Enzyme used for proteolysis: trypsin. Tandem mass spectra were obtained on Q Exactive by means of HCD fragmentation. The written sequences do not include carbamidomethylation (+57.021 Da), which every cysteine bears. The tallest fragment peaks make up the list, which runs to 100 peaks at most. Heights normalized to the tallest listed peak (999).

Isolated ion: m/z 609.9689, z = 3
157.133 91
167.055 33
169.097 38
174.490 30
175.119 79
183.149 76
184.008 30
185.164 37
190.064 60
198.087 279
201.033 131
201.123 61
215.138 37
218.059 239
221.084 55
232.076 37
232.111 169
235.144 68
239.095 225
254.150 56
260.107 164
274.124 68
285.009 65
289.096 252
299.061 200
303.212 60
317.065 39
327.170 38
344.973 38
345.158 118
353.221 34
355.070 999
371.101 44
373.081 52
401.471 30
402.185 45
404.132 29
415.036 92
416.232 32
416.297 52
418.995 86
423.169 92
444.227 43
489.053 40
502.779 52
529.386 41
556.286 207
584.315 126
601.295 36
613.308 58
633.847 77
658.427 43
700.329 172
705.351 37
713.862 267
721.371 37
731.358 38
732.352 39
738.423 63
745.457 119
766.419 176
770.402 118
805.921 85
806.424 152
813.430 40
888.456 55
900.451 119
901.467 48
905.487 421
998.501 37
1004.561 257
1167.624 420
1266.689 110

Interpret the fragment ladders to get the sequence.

The precursor is at m/z 609.9689, its charge is 3+, and its neutral mass is 1826.885 Da.

y series, read from the C-terminus, beginning at water plus a proton (19.018):
y1 175.119: +156.101 = R
y2 303.212: +128.093 = K
y3 416.297: +113.085 = L/I
y4 529.386: +113.089 = L/I
y5 658.427: +129.041 = E
y6 745.457: +87.030 = S
y7 905.487: +160.030 = C(+57.02)
y8 1004.561: +99.074 = V
y9 1167.624: +163.063 = Y
y10 1266.689: +99.065 = V
Remainder from the last y ion to MH+: 561.20 = a gap, not read here

Here is the b series, read from the N-terminus and starting from a proton (1.007):
b2 218.059: +217.052 = a gap (could be C(+57.02) + G, in either order)
b3 289.096: +71.037 = A
b4 402.185: +113.089 = L/I

Given the precursor mass, the b ion at 402.185 and the y ion at 1266.689 break bonds that are 160.03 apart: C(+57.02)

Combined: <217.052>ALCVYVCSELLKR. These steps give only the mass of each gap. Read L as L or I.

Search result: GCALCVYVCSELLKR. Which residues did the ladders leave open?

217.052 Da is GC(+57.02), whose residues add up to 217.052.
Peptide mass: 1826.884 Da (calculated).

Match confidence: very high, 99%
Peaks accounted for:
905.49 → y7
1167.62 → y9
713.86 → y11(2+)
1004.56 → y8
289.10 → b3
218.06 → b2
806.42 → y13(2+) 13C
584.32 → y9(2+)
745.46 → y6
770.40 → y12(2+)
345.16 → int. CAL
1266.69 → y10
423.17 → int. CVY
805.92 → y13(2+)
175.12 → y1
633.85 → y10(2+)
303.21 → y2
190.06 → a2
888.46 → y7-NH3
416.30 → y3
502.78 → y8(2+)
402.19 → b4
444.23 → int. ALCV
658.43 → y5
529.39 → y4
705.35 → y11-NH3(2+)
Probably co-isolated: DRGVAGPLYSISAYTMK/3 at m/z 610.31, with b6 556.29, y6 700.33, b8 766.42, y8 900.45